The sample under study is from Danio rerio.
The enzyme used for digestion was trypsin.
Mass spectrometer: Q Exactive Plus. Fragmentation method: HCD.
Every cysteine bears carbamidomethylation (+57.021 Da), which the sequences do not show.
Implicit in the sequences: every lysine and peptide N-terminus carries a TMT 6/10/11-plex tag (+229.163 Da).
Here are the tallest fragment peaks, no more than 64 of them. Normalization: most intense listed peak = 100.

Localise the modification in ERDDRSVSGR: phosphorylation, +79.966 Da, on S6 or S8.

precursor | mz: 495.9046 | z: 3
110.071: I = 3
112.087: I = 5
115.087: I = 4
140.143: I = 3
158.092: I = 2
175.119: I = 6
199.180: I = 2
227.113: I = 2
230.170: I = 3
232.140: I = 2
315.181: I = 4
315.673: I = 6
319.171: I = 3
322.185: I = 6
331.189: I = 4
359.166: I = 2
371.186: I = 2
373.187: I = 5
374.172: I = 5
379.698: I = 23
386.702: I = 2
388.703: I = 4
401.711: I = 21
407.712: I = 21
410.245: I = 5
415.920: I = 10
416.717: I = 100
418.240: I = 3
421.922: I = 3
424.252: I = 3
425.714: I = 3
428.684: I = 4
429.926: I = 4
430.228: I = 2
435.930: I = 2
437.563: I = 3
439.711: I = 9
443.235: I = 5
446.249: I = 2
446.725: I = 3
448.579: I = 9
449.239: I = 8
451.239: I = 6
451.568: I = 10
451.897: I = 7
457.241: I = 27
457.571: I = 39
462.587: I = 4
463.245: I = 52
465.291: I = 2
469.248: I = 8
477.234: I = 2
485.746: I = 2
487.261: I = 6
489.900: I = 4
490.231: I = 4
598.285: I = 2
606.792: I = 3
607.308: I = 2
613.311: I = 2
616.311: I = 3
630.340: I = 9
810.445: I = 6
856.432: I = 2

So it is S6: ERDDRS[Phospho]VSGR. It is S6, and not S8, that fits y3 at 319.171 and y4 at 418.240.

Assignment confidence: near certain, 99%
Explained peaks:
112.087 → Imm-R-17
158.092 → y1-17
175.119 → y1
230.170 → tag ion
232.140 → y2
315.673 → b3^2+
319.171 → y3
322.185 → y6-98^2+
373.187 → b4^2+
379.698 → y7-98^2+
418.240 → y4
428.684 → y7^2+
451.239 → b5^2+
463.245 → p-98^3+
485.746 → b6-98^2+
487.261 → y5-98
489.900 → p-18^3+
490.231 → p-17^3+
607.308 → b9-98^2+
613.311 → b3-17
630.340 → b3